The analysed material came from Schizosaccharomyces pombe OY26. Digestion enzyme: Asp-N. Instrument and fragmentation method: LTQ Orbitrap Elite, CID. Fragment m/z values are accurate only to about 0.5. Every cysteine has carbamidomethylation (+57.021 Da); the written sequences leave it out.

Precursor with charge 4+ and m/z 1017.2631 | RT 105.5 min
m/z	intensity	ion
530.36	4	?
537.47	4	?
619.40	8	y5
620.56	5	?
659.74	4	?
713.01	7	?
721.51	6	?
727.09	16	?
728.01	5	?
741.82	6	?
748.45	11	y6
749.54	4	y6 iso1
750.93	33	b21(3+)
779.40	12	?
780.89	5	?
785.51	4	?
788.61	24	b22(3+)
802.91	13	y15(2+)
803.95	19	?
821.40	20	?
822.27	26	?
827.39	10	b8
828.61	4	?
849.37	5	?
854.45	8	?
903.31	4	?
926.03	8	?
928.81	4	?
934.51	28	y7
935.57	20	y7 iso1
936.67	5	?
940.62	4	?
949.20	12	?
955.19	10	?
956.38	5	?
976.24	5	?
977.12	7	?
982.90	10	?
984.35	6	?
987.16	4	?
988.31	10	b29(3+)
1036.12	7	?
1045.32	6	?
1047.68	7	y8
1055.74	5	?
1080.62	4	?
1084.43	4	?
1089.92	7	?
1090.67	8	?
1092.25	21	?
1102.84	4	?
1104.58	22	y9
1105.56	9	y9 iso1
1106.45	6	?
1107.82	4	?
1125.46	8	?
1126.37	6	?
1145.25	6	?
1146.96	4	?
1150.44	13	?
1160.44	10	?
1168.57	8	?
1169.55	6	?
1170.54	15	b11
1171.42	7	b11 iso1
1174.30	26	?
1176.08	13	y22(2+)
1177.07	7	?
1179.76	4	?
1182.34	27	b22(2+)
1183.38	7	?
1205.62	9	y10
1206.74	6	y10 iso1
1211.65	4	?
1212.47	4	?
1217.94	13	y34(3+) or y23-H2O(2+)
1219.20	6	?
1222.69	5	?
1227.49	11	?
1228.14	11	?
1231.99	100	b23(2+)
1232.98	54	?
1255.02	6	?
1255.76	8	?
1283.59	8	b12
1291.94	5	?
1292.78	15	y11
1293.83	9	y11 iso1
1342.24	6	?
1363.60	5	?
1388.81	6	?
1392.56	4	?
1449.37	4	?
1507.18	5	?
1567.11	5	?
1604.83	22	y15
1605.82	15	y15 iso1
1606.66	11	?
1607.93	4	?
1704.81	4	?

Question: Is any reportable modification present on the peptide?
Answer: No, none to report.

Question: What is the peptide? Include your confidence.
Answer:
* DSRGNPTVEVDLTTETGIHRAIVPSGASTGIWEALEMR, 99%

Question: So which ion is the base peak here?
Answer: The identity of the m/z 1231.99 peak is b23(2+): the first 23 residues (DSRGNPTVEVDLTTETGIHRAIV), charge 2+.

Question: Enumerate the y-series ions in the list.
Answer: y5, y6, y7, y8, y9, y10, y11, y15 and y22.

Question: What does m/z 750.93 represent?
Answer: m/z 750.93 is identified as b21(3+), representing the first 21 residues (DSRGNPTVEVDLTTETGIHRA), charge 3+.

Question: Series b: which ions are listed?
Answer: b8, b11, b12, b21, b22, b23 and b29.